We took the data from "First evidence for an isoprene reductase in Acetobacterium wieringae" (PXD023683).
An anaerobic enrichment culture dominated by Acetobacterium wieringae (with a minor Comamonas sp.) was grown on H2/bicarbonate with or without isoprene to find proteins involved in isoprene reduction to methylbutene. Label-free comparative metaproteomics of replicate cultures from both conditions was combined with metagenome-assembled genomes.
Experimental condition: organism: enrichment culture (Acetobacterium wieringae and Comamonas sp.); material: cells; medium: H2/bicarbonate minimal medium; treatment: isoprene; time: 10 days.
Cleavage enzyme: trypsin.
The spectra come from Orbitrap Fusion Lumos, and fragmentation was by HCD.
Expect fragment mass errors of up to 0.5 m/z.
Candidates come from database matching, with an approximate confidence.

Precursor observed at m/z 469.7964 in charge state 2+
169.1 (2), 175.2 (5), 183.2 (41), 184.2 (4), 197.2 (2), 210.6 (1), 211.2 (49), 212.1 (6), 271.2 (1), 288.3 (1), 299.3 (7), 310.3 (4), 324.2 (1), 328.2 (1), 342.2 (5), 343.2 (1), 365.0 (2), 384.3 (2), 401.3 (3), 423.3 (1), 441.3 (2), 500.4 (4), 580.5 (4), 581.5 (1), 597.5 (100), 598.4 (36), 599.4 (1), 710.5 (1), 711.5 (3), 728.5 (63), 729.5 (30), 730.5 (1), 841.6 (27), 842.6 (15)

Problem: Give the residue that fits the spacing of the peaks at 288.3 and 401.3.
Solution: The gap comes to 113.0. The residue that fits is leucine or isoleucine (L/I), residue mass 113.1.

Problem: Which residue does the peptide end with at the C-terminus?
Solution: Residue: arginine (R).

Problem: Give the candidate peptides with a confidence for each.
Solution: PLMPVIIR (0.99)

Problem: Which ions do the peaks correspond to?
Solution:
175.2	y1 +R
288.3	y2 +I
401.3	y3 +I
500.4	y4 +V
597.5	y5 +P
299.3	y5++
728.5	y6 +M
365.0	y6++
841.6	y7 +L
211.2	b2 +PL
342.2	b3 +M
580.5	y5-NH3
711.5	y6-NH3
183.2	a2
581.5	y5-NH3 iso1
598.4	y5 iso1
729.5	y6 iso1
842.6	y7 iso1

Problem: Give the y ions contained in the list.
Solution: y1, y2, y3, y4, y5, y6 and y7.